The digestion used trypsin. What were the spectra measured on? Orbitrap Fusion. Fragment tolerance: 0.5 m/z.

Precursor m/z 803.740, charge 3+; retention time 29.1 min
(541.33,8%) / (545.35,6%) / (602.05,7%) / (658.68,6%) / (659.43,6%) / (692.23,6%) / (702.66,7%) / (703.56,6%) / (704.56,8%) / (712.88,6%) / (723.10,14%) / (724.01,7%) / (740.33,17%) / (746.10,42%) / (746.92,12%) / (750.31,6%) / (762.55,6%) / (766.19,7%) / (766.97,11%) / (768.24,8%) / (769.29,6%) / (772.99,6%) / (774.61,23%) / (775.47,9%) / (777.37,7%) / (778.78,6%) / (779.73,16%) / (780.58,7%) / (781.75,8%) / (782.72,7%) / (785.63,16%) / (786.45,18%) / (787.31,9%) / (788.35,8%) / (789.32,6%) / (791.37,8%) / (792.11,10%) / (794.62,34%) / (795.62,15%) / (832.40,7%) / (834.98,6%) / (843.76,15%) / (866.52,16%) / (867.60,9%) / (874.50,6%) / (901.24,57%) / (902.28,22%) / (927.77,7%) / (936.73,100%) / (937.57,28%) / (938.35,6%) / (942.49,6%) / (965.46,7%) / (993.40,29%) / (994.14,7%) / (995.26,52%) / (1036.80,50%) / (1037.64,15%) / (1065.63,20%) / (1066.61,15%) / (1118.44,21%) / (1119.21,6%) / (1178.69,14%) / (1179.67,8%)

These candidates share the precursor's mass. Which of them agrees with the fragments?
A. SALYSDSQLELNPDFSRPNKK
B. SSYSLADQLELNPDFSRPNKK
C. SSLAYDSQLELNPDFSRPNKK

It's B: SSYSLADQLELNPDFSRPNKK. A count of matched b and y ions gives 7 for A, 12 for B and 8 for C.

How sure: 0.99
Annotated peaks: 602.05 y10++ | 723.10 y12++ | 746.10 y19+++ | 779.73 y13++ | 843.76 y14++ | 901.24 y15++ | 936.73 y16++ | 965.46 b9 | 993.40 y17++ | 1036.80 y18++ | 1118.44 y19++